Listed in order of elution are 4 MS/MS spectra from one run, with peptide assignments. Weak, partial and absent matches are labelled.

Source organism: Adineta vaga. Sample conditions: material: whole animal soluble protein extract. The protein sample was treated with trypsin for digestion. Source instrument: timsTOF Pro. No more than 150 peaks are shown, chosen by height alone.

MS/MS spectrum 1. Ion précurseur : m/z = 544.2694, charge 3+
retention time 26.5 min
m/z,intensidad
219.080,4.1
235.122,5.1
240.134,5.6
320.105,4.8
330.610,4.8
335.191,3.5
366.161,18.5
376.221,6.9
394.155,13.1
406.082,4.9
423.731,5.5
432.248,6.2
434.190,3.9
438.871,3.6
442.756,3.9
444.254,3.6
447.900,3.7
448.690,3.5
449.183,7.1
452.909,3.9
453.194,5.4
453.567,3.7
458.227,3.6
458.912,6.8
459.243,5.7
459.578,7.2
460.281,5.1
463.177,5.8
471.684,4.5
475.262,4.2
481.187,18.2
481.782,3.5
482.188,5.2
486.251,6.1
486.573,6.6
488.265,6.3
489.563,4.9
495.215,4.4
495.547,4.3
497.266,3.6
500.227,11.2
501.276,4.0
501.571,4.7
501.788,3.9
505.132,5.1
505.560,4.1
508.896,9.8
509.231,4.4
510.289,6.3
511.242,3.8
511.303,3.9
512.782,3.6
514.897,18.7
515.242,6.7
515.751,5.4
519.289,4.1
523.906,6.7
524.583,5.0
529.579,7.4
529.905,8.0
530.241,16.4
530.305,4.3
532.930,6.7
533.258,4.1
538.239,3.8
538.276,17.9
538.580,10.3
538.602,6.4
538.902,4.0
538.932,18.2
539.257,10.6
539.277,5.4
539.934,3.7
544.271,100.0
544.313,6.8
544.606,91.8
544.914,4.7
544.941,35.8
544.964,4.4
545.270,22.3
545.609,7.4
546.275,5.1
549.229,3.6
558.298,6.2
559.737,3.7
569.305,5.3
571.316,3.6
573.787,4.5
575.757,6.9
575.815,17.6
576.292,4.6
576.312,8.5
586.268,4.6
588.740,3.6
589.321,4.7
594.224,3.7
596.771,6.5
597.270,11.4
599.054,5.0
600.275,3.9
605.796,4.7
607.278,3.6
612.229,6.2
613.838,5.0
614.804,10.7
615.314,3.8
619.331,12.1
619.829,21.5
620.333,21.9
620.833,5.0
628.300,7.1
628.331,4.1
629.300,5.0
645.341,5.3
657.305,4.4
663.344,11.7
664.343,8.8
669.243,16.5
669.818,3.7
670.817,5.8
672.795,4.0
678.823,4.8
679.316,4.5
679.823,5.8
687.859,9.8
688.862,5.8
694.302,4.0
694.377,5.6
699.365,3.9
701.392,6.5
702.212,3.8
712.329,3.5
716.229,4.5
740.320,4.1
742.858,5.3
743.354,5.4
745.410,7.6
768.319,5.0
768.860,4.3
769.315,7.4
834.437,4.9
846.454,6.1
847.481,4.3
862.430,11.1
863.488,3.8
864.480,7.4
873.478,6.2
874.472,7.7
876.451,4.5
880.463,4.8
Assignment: C[+39.9949]LHSMGVPRPHTQK
Estimated confidence: fair
Marked peaks: 366.161 -> a3; 376.221 -> y3; 394.155 -> b3; 423.731 -> y7-NH3^2+; 432.248 -> y7^2+; 453.194 -> a4; 458.912 -> y12^3+; 459.243 -> y12^3+ isotope; 459.578 -> y12^3+ 2nd isotope; 463.177 -> b4-H2O; 481.187 -> b4; 481.782 -> y8^2+; 482.188 -> b4 isotope; 510.289 -> y9^2+; 511.242 -> b9^2+; 538.276 -> prec-H2O^3+; 538.602 -> prec-NH3^3+; 544.271 -> prec^3+; 544.606 -> prec^3+ isotope; 544.941 -> prec^3+ 2nd isotope; 575.815 -> y10^2+; 576.312 -> y10^2+ isotope; 589.321 -> PRPHT internal; 594.224 -> b5-H2O; 612.229 -> b5; 619.331 -> y11^2+; 628.300 -> b11^2+; 669.818 -> b12-H2O^2+; 678.823 -> b12^2+; 687.859 -> y12^2+; 740.320 -> a7; 742.858 -> b13^2+; 743.354 -> b13^2+ isotope; 768.319 -> b7; 846.454 -> y7-NH3; 863.488 -> y7

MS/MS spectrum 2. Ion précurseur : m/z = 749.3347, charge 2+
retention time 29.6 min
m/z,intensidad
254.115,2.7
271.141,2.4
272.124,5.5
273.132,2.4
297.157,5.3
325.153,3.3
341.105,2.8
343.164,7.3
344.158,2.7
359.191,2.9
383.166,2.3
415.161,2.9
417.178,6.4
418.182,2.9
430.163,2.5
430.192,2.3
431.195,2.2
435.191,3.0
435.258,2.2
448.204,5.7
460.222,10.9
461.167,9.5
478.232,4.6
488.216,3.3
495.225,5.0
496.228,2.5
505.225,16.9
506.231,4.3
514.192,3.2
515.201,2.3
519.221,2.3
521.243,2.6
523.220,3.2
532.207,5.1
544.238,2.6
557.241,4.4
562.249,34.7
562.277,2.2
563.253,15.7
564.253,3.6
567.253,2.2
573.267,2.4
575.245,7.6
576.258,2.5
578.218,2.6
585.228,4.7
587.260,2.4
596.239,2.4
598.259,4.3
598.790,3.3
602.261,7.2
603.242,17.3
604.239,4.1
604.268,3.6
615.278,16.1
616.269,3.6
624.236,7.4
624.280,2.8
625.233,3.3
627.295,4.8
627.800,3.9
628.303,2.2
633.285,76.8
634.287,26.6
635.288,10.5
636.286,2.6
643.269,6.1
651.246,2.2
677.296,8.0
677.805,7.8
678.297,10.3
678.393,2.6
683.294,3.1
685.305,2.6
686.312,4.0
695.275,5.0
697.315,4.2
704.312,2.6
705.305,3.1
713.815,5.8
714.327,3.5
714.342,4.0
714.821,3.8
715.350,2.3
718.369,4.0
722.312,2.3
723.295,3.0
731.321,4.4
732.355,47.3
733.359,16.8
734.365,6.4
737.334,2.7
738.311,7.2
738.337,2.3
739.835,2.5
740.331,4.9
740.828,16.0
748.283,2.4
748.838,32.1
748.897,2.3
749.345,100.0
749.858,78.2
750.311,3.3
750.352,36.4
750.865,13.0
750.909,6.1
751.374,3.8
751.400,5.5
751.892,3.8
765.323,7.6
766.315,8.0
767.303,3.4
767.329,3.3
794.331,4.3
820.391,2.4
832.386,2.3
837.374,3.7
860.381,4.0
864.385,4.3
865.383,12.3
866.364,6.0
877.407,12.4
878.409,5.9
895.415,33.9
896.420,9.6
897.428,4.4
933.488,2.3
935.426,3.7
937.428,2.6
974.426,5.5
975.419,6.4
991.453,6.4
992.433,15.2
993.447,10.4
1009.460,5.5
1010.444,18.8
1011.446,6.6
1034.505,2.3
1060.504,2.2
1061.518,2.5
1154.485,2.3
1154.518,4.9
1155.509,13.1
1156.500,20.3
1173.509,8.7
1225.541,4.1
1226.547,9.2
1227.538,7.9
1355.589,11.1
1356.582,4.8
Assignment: AAEAYN[-17.0265]YVAGGEDGK
Estimated confidence: fair
Marked peaks: 254.115 -> b3-H2O; 272.124 -> b3; 325.153 -> b4-H2O; 343.164 -> b4; 430.192 -> y4-H2O; 431.195 -> N[-17.0265]YVA internal; 435.191 -> AEAY internal; 448.204 -> y4; 461.167 -> EAYN[-17.0265] internal; 488.216 -> b5-H2O; 505.225 -> y5; 506.231 -> y5 isotope; 523.220 -> YN[-17.0265]YV internal; 544.238 -> y6-H2O; 562.249 -> y6; 563.253 -> y6 isotope; 564.253 -> y6 2nd isotope; 575.245 -> a6; 585.228 -> b6-H2O; 603.242 -> b6; 615.278 -> y7-H2O; 616.269 -> y7-NH3; 633.285 -> y7; 634.287 -> y7 isotope; 635.288 -> y7 2nd isotope; 636.286 -> y7 3rd isotope; 678.297 -> y13^2+; 705.305 -> y14-NH3^2+; 713.815 -> y14^2+; 714.342 -> y8-H2O; 715.350 -> y8-H2O isotope; 732.355 -> y8; 733.359 -> y8 isotope; 734.365 -> y8 2nd isotope; 738.311 -> a7; 740.331 -> prec-H2O^2+; 740.828 -> prec-NH3^2+; 766.315 -> b7; 865.383 -> b8; 877.407 -> y9-H2O; 878.409 -> y9-H2O isotope; 895.415 -> y9; 896.420 -> y9 isotope; 897.428 -> y9 2nd isotope; 974.426 -> y10-H2O; 975.419 -> b10-H2O; 992.433 -> y10; 1155.509 -> y11; 1226.547 -> y12; 1355.589 -> y13; 1356.582 -> y13 isotope

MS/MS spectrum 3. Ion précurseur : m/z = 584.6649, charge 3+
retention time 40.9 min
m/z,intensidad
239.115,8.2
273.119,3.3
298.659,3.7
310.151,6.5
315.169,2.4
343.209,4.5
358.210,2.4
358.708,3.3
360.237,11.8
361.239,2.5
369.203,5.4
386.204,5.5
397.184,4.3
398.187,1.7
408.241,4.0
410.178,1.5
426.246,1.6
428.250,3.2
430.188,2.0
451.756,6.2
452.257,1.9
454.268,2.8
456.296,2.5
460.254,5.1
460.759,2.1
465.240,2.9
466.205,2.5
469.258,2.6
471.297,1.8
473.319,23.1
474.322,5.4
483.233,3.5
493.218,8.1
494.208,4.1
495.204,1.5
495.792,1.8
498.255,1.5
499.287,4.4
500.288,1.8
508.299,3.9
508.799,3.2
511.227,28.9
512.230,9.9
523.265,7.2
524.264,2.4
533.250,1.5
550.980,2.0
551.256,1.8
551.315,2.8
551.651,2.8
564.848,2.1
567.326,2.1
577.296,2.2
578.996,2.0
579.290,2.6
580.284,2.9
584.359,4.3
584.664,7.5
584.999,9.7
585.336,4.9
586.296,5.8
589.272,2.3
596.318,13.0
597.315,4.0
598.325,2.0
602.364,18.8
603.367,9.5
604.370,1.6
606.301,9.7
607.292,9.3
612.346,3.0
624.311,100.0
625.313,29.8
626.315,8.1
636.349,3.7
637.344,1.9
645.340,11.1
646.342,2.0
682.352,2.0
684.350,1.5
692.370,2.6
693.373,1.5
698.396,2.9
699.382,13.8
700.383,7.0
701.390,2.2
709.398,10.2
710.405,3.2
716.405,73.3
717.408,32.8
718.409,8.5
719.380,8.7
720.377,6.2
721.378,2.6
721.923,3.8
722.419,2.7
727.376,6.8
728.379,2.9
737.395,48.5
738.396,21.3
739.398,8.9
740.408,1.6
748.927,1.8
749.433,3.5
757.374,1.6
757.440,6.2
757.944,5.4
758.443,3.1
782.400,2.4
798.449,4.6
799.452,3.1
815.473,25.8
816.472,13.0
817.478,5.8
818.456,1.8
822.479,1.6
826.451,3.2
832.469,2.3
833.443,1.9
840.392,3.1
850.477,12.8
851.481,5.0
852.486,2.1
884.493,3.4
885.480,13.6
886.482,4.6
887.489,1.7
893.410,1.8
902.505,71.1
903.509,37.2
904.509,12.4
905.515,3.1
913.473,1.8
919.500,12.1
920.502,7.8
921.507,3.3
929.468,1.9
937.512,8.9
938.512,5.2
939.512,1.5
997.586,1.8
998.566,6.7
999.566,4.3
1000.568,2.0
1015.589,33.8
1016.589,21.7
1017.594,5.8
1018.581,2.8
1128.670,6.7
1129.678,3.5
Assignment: THASNLLLSVNE[+14.0157]VGKR
Estimated confidence: speculative
Other possibilities: THASNLLLSVNEVGK[+14.0157]R, speculative
The site of the modification is ambiguous.
Marked peaks under the best match: 239.115 -> b2; 273.119 -> ASN internal; 310.151 -> b3; 315.169 -> SNL internal; 343.209 -> y3-NH3; 358.708 -> y6^2+; 360.237 -> y3; 361.239 -> y3 isotope; 369.203 -> b7^2+; 386.204 -> ASNL internal; 397.184 -> b4; 398.187 -> b4 isotope; 408.241 -> y7^2+; 410.178 -> HASN internal; 428.250 -> SNLL internal; 451.756 -> y8^2+; 452.257 -> y8^2+ isotope; 460.254 -> b9-H2O^2+; 460.759 -> b9-H2O^2+ isotope; 469.258 -> b9^2+; 483.233 -> a5; 493.218 -> b5-H2O; 499.287 -> y9-H2O^2+; 508.299 -> y9^2+; 508.799 -> y9^2+ isotope; 511.227 -> b5; 512.230 -> b5 isotope; 550.980 -> y15^3+; 551.315 -> y15^3+ isotope; 551.651 -> y15^3+ 2nd isotope; 564.848 -> y10^2+; 578.996 -> prec-NH3^3+; 584.664 -> prec^3+; 584.999 -> prec^3+ isotope; 585.336 -> prec^3+ 2nd isotope; 596.318 -> a6; 597.315 -> a6 isotope; 602.364 -> y5; 603.367 -> y5 isotope; 604.370 -> y5 2nd isotope; 606.301 -> b6-H2O; 607.292 -> b6-NH3; 624.311 -> b6; 625.313 -> b6 isotope; 626.315 -> b6 2nd isotope; 698.396 -> y6-H2O; 699.382 -> y6-NH3; 700.383 -> y6-NH3 isotope; 701.390 -> y6-NH3 2nd isotope; 709.398 -> a7; 710.405 -> a7 isotope; 716.405 -> y6; 717.408 -> y6 isotope; 718.409 -> y6 2nd isotope; 719.380 -> b7-H2O; 720.377 -> b7-H2O isotope; 721.378 -> b7-H2O 2nd isotope; 721.923 -> y13^2+; 722.419 -> y13^2+ isotope; 737.395 -> b7; 738.396 -> b7 isotope; 739.398 -> b7 2nd isotope; 740.408 -> b7 3rd isotope; 748.927 -> y14-NH3^2+; 757.440 -> y14^2+; 757.944 -> y14^2+ isotope; 758.443 -> y14^2+ 2nd isotope; 798.449 -> y7-NH3; 799.452 -> y7-NH3 isotope; 815.473 -> y7; 816.472 -> y7 isotope; 817.478 -> y7 2nd isotope; 822.479 -> a8; 832.469 -> b8-H2O; 833.443 -> b8-NH3; 850.477 -> b8; 851.481 -> b8 isotope; 852.486 -> b8 2nd isotope; 884.493 -> y8-H2O; 885.480 -> y8-NH3; 886.482 -> y8-NH3 isotope; 887.489 -> y8-NH3 2nd isotope; 902.505 -> y8; 903.509 -> y8 isotope; 904.509 -> y8 2nd isotope; 905.515 -> y8 3rd isotope; 919.500 -> b9-H2O; 920.502 -> b9-H2O isotope; 921.507 -> b9-H2O 2nd isotope; 937.512 -> b9; 938.512 -> b9 isotope; 939.512 -> b9 2nd isotope; 997.586 -> y9-H2O; 998.566 -> y9-NH3; 999.566 -> y9-NH3 isotope; 1000.568 -> y9-NH3 2nd isotope; 1015.589 -> y9; 1016.589 -> y9 isotope; 1017.594 -> y9 2nd isotope; 1018.581 -> b10-H2O; 1128.670 -> y10; 1129.678 -> y10 isotope

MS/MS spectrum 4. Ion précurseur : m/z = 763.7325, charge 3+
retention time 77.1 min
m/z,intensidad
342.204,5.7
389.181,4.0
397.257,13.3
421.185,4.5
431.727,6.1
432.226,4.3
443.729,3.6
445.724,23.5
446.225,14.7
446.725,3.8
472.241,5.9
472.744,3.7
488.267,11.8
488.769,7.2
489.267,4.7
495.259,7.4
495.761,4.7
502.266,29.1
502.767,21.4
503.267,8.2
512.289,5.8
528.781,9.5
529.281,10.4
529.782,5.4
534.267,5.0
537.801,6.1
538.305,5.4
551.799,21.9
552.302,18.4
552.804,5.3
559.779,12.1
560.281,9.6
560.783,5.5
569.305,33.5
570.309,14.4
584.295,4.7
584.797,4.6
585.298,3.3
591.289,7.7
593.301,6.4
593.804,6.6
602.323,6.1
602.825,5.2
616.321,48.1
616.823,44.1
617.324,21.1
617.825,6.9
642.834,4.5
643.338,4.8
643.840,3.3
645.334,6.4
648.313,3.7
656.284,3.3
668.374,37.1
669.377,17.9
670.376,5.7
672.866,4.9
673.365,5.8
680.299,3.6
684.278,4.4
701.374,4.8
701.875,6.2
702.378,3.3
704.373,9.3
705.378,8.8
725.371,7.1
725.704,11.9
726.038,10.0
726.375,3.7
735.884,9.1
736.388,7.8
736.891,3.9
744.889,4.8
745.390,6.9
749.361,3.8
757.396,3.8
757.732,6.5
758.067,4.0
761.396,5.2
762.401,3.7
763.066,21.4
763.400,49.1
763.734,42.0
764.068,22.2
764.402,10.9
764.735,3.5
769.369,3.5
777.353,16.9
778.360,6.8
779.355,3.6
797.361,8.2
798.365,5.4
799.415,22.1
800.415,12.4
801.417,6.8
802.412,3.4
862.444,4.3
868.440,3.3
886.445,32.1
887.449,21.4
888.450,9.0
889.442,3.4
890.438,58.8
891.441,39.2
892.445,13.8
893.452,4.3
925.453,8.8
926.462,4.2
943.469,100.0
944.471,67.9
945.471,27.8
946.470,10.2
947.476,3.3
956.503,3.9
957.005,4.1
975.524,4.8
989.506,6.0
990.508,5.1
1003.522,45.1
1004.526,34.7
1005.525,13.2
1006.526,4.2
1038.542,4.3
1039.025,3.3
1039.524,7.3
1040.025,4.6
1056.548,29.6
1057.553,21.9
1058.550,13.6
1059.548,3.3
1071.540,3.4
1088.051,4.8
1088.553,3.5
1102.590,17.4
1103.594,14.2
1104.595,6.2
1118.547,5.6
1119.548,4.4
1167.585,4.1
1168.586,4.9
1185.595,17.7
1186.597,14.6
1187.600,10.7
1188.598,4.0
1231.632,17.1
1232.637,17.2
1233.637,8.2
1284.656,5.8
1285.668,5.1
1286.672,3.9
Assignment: IPGHEGIGEIVELGSMVGN[+0.9840]HLK as its M+2 isotope
Estimated confidence: good
Bonds covered: 17 of 21
Order not fixed by the main ion series: G3-E5, H20-K22
Marked peaks: 342.204 -> EIV internal; 397.257 -> y3; 421.185 -> PGHE internal; 443.729 -> y8^2+; 445.724 -> b9^2+; 446.225 -> b9^2+ isotope; 446.725 -> b9^2+ 2nd isotope; 472.241 -> y9^2+; 472.744 -> y9^2+ isotope; 495.259 -> y4-NH3; 502.266 -> b10^2+; 502.767 -> b10^2+ isotope; 503.267 -> b10^2+ 2nd isotope; 512.289 -> y4; 528.781 -> y10^2+; 529.281 -> y10^2+ isotope; 529.782 -> y10^2+ 2nd isotope; 534.267 -> b5; 551.799 -> b11^2+; 552.302 -> b11^2+ isotope; 552.804 -> b11^2+ 2nd isotope; 569.305 -> y5; 570.309 -> y5 isotope; 584.295 -> y11-H2O^2+; 584.797 -> y11-H2O^2+ isotope; 585.298 -> y11-H2O^2+ 2nd isotope; 591.289 -> b6; 593.301 -> y11^2+; 593.804 -> y11^2+ isotope; 616.321 -> b12^2+; 616.823 -> b12^2+ isotope; 617.324 -> b12^2+ 2nd isotope; 617.825 -> b12^2+ 3rd isotope; 642.834 -> y12^2+; 643.338 -> y12^2+ isotope; 643.840 -> y12^2+ 2nd isotope; 668.374 -> y6; 669.377 -> y6 isotope; 670.376 -> y6 2nd isotope; 672.866 -> b13^2+; 673.365 -> b13^2+ isotope; 701.374 -> b14^2+; 701.875 -> b14^2+ isotope; 702.378 -> b14^2+ 2nd isotope; 704.373 -> b7; 705.378 -> b7 isotope; 725.371 -> y21^3+; 725.704 -> y21^3+ isotope; 726.038 -> y21^3+ 2nd isotope; 726.375 -> y21^3+ 3rd isotope; 735.884 -> b15-H2O^2+; 736.388 -> b15-H2O^2+ isotope; 736.891 -> b15-H2O^2+ 2nd isotope; 744.889 -> b15^2+; 745.390 -> b15^2+ isotope; 761.396 -> b8; 762.401 -> b8 isotope; 763.066 -> prec^3+; 763.400 -> prec^3+ isotope; 763.734 -> prec^3+ 2nd isotope; 764.068 -> prec^3+ 3rd isotope; 799.415 -> y7; 800.415 -> y7 isotope; 801.417 -> y7 2nd isotope; 862.444 -> a9; 868.440 -> y8-H2O; 886.445 -> y8; 887.449 -> y8 isotope; 888.450 -> y8 2nd isotope; 890.438 -> b9; 891.441 -> b9 isotope; 892.445 -> b9 2nd isotope; 893.452 -> b9 3rd isotope; 925.453 -> y9-H2O; 926.462 -> y9-H2O isotope; 943.469 -> y9; 944.471 -> y9 isotope; 945.471 -> y9 2nd isotope; 946.470 -> y9 3rd isotope; 975.524 -> a10; 1003.522 -> b10; 1004.526 -> b10 isotope; 1005.525 -> b10 2nd isotope; 1006.526 -> b10 3rd isotope; 1038.542 -> y10-H2O; 1039.025 -> y20^2+; 1039.524 -> y10-NH3; 1056.548 -> y10; 1057.553 -> y10 isotope; 1058.550 -> y10 2nd isotope; 1059.548 -> y10 3rd isotope; 1102.590 -> b11; 1103.594 -> b11 isotope; 1104.595 -> b11 2nd isotope; 1167.585 -> y11-H2O; 1168.586 -> y11-H2O isotope; 1185.595 -> y11; 1186.597 -> y11 isotope; 1187.600 -> y11 2nd isotope; 1188.598 -> y11 3rd isotope; 1231.632 -> b12; 1232.637 -> b12 isotope; 1233.637 -> b12 2nd isotope; 1284.656 -> y12; 1285.668 -> y12 isotope; 1286.672 -> y12 2nd isotope